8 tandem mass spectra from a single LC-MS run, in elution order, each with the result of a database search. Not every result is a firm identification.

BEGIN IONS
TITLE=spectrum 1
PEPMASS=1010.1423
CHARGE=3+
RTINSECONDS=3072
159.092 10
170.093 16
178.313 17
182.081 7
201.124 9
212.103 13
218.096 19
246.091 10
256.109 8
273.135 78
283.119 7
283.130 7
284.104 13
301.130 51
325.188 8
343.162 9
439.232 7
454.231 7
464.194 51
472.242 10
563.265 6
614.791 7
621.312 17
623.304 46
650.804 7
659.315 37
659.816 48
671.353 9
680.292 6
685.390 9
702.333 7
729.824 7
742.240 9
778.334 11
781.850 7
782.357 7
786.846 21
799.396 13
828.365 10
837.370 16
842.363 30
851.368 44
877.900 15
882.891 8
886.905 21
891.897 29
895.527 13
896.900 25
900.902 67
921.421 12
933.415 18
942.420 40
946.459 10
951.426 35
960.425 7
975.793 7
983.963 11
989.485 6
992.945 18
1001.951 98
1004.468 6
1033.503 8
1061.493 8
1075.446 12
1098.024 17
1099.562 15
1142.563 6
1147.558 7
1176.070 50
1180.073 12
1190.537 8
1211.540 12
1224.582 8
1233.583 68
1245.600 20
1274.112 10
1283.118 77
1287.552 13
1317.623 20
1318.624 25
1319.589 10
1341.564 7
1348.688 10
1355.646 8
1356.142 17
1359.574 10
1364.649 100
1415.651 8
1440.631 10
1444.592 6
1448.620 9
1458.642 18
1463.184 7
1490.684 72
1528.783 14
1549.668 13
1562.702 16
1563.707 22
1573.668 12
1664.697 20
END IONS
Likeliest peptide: NWYVDGVEVHNAKTKPREEQYN[Deamidated]STY
Estimated confidence: 90%
Not ruled out: NWYVDGVEVHNAKTKPREEQ[Deamidated]YNSTY (10%)
Localization is not certain.
Fragment ions (top candidate):
immonium W 159.092
y1 182.081
a2 273.135
b2-H2O 283.119
y2 283.130
b2-NH3 284.104
b2 301.130
b3 464.194
b4 563.265
y16²⁺ 983.963
p-NH3³⁺ 1004.468
y17²⁺ 1033.503
y18²⁺ 1098.024
y19²⁺ 1147.558
y20²⁺ 1176.070
y21-H2O²⁺ 1224.582
y21²⁺ 1233.583
y22-H2O²⁺ 1274.112
y22²⁺ 1283.118
y10 1287.552
y23-H2O²⁺ 1355.646
y23-NH3²⁺ 1356.142
y23²⁺ 1364.649
y11 1415.651

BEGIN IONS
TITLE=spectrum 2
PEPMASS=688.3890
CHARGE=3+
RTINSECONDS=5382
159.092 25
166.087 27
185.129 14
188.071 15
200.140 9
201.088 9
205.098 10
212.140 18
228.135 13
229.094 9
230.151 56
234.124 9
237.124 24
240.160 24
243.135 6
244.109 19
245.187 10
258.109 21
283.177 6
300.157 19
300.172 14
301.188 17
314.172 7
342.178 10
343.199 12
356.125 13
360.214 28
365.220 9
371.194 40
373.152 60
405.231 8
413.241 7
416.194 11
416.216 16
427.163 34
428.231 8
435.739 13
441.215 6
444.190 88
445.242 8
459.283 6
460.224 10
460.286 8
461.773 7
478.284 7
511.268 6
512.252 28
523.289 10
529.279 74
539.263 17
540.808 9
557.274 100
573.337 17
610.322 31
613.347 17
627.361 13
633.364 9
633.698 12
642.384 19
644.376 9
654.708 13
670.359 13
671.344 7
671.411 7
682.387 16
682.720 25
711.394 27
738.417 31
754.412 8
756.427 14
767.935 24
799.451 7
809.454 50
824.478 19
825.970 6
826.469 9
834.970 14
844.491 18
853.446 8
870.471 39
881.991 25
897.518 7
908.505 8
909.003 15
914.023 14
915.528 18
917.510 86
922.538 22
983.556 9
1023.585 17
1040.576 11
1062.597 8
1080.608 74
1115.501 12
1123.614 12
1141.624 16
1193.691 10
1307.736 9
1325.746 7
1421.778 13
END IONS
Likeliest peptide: TKADLINNLGTIAKSGTKAF
Estimated confidence: 99%
Fragment ions:
y1 166.087
internal IA 185.129
internal KA 200.140
b2-H2O 212.140
internal IN 228.135
internal NN 229.094
b2 230.151
y2 237.124
b3-H2O 283.177
internal ADL 300.157
b3 301.188
internal INN 342.178
internal GTIA 343.199
y3 365.220
y8²⁺ 405.231
internal ADLI 413.241
b4 416.216
b8²⁺ 435.739
y9²⁺ 461.773
y5 523.289
y11²⁺ 540.808
y6 610.322
b6 642.384
y19³⁺ 654.708
p-H2O³⁺ 682.387
p-NH3³⁺ 682.720
y14²⁺ 711.394
y7 738.417
b7 756.427
y15²⁺ 767.935
b16²⁺ 799.451
y8 809.454
y16²⁺ 824.478
b8-NH3 853.446
b8 870.471
y17²⁺ 881.991
y18-H2O²⁺ 908.505
y18-NH3²⁺ 909.003
b18²⁺ 914.023
y18²⁺ 917.510
y9 922.538
b9 983.556
y10 1023.585
b10 1040.576
y11-H2O 1062.597
y11 1080.608
b11-H2O 1123.614
b11 1141.624
y12 1193.691
y13 1307.736
b13 1325.746
y14 1421.778

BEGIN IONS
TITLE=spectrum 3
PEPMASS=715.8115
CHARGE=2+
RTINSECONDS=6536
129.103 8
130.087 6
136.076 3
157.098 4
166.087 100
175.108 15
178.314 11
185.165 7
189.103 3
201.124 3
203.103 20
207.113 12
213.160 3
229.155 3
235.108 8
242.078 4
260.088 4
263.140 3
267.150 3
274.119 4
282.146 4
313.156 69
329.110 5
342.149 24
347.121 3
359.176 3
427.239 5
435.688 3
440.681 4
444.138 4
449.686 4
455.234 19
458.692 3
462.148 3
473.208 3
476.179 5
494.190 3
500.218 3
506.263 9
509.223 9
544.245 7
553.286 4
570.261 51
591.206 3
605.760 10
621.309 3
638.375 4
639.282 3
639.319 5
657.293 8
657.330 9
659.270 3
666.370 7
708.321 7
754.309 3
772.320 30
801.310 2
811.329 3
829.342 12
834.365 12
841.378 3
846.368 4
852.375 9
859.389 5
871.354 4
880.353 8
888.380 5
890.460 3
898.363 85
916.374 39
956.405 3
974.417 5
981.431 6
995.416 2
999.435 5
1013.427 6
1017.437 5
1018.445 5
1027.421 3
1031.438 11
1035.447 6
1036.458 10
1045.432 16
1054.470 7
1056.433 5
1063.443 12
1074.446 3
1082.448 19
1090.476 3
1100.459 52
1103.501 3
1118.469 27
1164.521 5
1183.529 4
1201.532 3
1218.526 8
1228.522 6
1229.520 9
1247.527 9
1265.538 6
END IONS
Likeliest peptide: TTPPM[Oxidation]LDSDGSFF
Estimated confidence: 95%
Fragment ions:
y1 166.087
a2 175.108
b2 203.103
internal SDG-H2O 242.078
internal SDG 260.088
b3-H2O 282.146
y2 313.156
internal PPM[Oxidation] 342.149
internal SDGS 347.121
internal PPM[Oxidation]L 455.234
internal PM[Oxidation]LD 473.208
b5 544.245
internal PPM[Oxidation]LD 570.261
b6-H2O 639.319
internal PPM[Oxidation]LDS 657.293
b6 657.330
y6 659.270
b8-H2O 841.378
b8 859.389
b9-H2O 956.405
b9 974.417
b10-H2O 1013.427
b10 1031.438
b11-CH4SO 1054.470
a11 1090.476
b11-H2O 1100.459
b11 1118.469
y11-CH4SO 1164.521
y11 1228.522
y11+i 1229.520
b12-H2O 1247.527
b12 1265.538

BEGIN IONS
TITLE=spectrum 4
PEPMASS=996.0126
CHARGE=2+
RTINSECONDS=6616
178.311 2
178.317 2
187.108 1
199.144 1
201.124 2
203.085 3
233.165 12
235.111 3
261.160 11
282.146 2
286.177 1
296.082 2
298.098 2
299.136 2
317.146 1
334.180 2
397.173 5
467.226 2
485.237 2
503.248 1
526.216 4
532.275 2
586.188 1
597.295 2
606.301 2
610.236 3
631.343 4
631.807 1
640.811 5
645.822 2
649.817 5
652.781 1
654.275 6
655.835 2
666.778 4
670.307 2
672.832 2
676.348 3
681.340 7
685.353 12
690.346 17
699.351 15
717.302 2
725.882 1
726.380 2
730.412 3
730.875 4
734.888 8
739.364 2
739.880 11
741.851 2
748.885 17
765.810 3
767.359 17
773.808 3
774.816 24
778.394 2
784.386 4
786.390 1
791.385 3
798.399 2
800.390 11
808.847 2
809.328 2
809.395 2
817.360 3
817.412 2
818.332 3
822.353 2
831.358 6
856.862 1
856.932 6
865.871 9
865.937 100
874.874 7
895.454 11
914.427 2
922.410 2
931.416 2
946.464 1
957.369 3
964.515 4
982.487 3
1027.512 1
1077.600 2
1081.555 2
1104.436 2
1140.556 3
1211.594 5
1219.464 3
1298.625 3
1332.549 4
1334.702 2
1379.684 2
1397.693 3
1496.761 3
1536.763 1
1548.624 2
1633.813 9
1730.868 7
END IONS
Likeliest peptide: IFPPSDEQLKSGTASVVCL
Estimated confidence: 90%
Fragment ions:
a2 233.165
y2 235.111
b2 261.160
internal PPS 282.146
internal SVV 286.177
internal SGTA 317.146
y3 334.180
internal PPSD 397.173
internal PPSDE 526.216
internal PPSDEQ 654.275
internal PSDEQL 670.307
y16²⁺ 817.412
y17-H2O²⁺ 856.932
y17²⁺ 865.937
b8 914.427
y10 964.515
b9 1027.512
y11 1077.600
y13 1334.702
y15 1536.763
y16 1633.813
y17 1730.868

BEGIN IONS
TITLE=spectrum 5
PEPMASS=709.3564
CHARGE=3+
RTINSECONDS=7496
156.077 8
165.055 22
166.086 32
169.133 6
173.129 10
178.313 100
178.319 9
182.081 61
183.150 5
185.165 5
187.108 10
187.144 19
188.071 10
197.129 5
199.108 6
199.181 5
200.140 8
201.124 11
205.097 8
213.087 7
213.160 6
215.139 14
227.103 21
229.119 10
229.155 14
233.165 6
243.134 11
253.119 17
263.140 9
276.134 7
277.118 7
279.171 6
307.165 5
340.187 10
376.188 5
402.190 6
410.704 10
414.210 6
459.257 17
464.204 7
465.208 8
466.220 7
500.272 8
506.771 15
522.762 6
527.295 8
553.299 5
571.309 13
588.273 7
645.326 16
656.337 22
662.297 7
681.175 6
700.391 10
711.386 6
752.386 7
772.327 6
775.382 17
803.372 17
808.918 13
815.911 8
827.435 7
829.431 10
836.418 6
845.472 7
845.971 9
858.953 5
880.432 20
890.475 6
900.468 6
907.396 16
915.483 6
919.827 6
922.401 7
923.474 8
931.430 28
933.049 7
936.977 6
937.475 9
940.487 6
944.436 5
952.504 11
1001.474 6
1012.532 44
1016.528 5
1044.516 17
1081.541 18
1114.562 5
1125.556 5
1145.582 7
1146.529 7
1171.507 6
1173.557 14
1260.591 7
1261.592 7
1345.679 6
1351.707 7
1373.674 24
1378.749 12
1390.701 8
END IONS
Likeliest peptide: ARADLEM[Oxidation]QIESLKEELAY picked at isotope +1
Estimated confidence: 99%
Fragment ions:
y1 182.081
y2 253.119
b7²⁺ 402.190
b4 414.210
b8²⁺ 466.220
internal LKEE 500.272
b9²⁺ 522.762
b5 527.295
b6 656.337
y6 752.386
a7 775.382
b7 803.372
b14²⁺ 815.911
b15²⁺ 880.432
b8 931.430
b16²⁺ 936.977
b16²⁺+i 937.475
y8 952.504
a9 1016.528
b9 1044.516
y9 1081.541
b10 1173.557
b11 1260.591
b11+i 1261.592
a12 1345.679
b12 1373.674

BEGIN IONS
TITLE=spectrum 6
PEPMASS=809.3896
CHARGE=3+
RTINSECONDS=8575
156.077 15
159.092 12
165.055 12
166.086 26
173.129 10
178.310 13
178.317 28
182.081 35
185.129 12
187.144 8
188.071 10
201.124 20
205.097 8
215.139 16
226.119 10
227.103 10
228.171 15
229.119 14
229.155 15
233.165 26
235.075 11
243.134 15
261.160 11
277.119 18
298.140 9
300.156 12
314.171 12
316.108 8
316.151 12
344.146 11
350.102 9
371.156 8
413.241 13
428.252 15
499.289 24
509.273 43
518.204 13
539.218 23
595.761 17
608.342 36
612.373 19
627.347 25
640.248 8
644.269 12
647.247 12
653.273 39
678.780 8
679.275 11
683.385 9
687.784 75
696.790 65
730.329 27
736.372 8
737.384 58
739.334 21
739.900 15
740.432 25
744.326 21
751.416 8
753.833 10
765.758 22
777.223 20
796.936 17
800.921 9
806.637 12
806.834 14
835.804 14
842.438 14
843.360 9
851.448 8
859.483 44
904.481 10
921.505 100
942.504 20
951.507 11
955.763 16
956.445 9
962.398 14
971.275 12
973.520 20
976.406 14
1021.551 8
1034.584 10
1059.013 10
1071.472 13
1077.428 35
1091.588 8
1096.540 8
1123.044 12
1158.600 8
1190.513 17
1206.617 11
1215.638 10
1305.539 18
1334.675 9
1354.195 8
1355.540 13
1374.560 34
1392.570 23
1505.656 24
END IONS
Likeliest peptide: SM[Oxidation]DNN[Deamidated]RNLDLDSIIAEVKAQY
Estimated confidence: 35%
Not ruled out: SM[Oxidation]DNNRN[Deamidated]LDLDSIIAEVKAQY (30%); SM[Oxidation]DN[Deamidated]NRNLDLDSIIAEVKAQY (25%)
Localization is not certain.
Fragment ions (top candidate):
internal SI-CO 173.129
y1 182.081
internal IA 185.129
internal SI 201.124
internal VK 228.171
internal LD 229.119
b2 235.075
internal LDS-H2O 298.140
internal AEV 300.156
internal IAE 314.171
internal LDS 316.151
internal DLD 344.146
b3 350.102
internal IAEV 413.241
internal AEVK 428.252
y4 509.273
b9²⁺ 539.218
b10²⁺ 595.761
y5 608.342
b11-H2O²⁺ 644.269
b11²⁺ 653.273
b12-H2O²⁺ 687.784
b12²⁺ 696.790
y6 737.384
b13-H2O²⁺ 744.326
y8-NH3 904.481
y8 921.505
b8 962.398
y9 1034.584
b19²⁺ 1059.013
b9 1077.428
y19²⁺ 1096.540
b20²⁺ 1123.044
b10 1190.513
b11 1305.539
b12-H2O 1374.560
b12 1392.570
b13 1505.656

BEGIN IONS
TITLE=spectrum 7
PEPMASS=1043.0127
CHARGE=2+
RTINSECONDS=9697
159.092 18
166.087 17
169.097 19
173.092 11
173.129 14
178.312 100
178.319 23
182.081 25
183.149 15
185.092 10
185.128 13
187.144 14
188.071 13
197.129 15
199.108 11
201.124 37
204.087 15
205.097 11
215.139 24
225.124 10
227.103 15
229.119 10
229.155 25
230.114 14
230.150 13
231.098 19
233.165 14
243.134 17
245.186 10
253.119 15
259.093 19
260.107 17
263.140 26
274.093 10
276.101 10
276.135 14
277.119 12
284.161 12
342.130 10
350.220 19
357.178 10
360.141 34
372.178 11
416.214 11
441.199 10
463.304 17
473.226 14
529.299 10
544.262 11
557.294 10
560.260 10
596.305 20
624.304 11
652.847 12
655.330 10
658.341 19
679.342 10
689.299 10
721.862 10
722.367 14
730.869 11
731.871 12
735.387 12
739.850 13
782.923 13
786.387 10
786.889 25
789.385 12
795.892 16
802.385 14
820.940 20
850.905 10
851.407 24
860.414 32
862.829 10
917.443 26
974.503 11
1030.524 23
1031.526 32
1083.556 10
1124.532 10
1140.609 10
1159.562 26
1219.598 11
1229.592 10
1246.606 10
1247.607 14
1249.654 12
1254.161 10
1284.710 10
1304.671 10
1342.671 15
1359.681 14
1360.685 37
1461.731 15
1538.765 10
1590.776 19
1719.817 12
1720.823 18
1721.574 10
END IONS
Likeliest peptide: TKADLEMQIESLTEELAY picked at isotope +1
Estimated confidence: 99%
Fragment ions:
y1 182.081
b2 230.150
y2 253.119
b3-NH3 284.161
internal TEE-H2O 342.130
internal TEE 360.141
internal EEL 372.178
b4 416.214
internal LTEE 473.226
b5 529.299
b6 658.341
b13-H2O²⁺ 721.862
b13-H2O²⁺+i 722.367
b13²⁺ 730.869
b14-H2O²⁺ 786.387
b14-H2O²⁺+i 786.889
b7 789.385
b15-H2O²⁺ 850.905
b15-NH3²⁺ 851.407
b8 917.443
b9 1030.524
b9+i 1031.526
b10 1159.562
b11 1246.606
b11+i 1247.607
b12 1359.681
b12+i 1360.685

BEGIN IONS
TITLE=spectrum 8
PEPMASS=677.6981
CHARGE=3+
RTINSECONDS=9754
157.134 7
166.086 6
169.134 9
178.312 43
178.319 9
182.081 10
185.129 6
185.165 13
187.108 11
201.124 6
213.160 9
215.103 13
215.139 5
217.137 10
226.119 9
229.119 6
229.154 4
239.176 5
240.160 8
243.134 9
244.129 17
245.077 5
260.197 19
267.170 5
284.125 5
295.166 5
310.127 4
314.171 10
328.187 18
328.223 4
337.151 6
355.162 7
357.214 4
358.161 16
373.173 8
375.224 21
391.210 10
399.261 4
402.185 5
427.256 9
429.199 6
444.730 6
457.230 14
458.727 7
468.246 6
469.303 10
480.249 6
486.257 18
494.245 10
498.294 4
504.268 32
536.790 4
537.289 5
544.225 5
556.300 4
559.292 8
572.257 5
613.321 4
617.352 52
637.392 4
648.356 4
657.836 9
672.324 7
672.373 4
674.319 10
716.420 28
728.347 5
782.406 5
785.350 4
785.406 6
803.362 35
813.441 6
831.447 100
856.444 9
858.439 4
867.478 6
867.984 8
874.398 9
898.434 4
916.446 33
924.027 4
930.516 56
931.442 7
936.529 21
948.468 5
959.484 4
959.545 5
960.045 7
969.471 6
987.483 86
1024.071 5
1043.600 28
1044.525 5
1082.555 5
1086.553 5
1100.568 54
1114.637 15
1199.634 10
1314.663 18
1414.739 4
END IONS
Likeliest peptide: MKDLADELALVDVIEDKL picked at isotope +1
Estimated confidence: 99%
Fragment ions:
internal LA-CO 157.134
internal LA 185.129
internal LV-CO 185.165
internal VD-CO 187.108
internal DL-CO 201.124
internal LV 213.160
internal VD 215.103
internal EL-CO 215.139
internal DL 229.119
internal EL 243.134
internal KD 244.129
internal DE 245.077
y2 260.197
internal ELA 314.171
internal LVD 328.187
internal EDK-H2O 355.162
y3-H2O 357.214
internal DEL 358.161
internal EDK 373.173
y3 375.224
b7²⁺ 402.185
internal ELAL 427.256
internal LADE 429.199
internal DVIE 457.230
b8²⁺ 458.727
y4-H2O 486.257
b9²⁺ 494.245
y4 504.268
b5 559.292
y5 617.352
b12²⁺ 657.836
b6 674.319
y6 716.420
b7-H2O 785.350
b7 803.362
y7-H2O 813.441
y7 831.447
b8-H2O 898.434
b8 916.446
y8 930.516
a9 959.484
b9-H2O 969.471
b9 987.483
y9 1043.600
b10-H2O 1082.555
b10 1100.568
y10 1114.637
b11 1199.634
b12 1314.663

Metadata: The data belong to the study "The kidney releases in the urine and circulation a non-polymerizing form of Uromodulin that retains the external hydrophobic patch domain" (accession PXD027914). Sample: Homo sapiens. Experimental condition: method: Orbitrap Fusion Lumos, chymotrypsin digest, EThcD. Peptides were produced with chymotrypsin as the protease. The spectra were recorded with HCD fragmentation.